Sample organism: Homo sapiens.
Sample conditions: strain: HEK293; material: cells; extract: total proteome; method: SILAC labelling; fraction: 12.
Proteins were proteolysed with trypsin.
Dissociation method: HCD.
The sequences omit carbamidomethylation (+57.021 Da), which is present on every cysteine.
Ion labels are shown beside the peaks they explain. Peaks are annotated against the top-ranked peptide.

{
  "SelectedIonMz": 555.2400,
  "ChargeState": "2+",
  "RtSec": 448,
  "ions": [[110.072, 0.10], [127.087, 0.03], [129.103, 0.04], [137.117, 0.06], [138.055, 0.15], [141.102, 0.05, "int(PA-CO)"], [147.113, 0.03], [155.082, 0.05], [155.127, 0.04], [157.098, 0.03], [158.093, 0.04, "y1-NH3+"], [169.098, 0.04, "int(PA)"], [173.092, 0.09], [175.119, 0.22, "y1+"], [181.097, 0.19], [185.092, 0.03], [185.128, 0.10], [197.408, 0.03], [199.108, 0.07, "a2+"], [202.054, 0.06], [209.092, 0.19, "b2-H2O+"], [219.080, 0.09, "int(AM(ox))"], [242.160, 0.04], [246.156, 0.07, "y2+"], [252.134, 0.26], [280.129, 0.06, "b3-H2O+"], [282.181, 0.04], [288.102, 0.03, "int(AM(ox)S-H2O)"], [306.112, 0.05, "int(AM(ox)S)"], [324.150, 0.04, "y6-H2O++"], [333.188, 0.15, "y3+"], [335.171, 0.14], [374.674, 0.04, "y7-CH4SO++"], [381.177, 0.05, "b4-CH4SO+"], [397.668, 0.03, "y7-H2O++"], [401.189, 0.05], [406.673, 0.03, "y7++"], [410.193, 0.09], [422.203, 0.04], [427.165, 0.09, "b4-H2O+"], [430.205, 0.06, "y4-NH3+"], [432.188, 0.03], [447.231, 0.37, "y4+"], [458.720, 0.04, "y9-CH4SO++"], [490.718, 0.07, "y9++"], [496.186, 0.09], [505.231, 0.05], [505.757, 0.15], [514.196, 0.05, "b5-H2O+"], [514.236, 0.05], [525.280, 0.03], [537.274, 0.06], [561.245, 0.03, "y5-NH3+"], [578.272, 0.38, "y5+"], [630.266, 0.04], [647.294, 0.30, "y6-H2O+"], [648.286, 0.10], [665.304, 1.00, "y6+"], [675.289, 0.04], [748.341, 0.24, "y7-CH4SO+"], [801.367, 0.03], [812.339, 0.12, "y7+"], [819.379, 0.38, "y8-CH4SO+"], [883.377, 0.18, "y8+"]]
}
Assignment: EPAM(ox)SMNSAR
Reliability: high, 99%
Modified residues: oxidation on M4
Monoisotopic mass: 1108.4641 Da
Error: +1.2 ppm
Intensity explained: 66%
Source protein: WD repeat and HMG-box DNA-binding protein 1 (WDHD1, O75717)
Protein's organism: Homo sapiens
Measured neutral mass: 1108.465 Da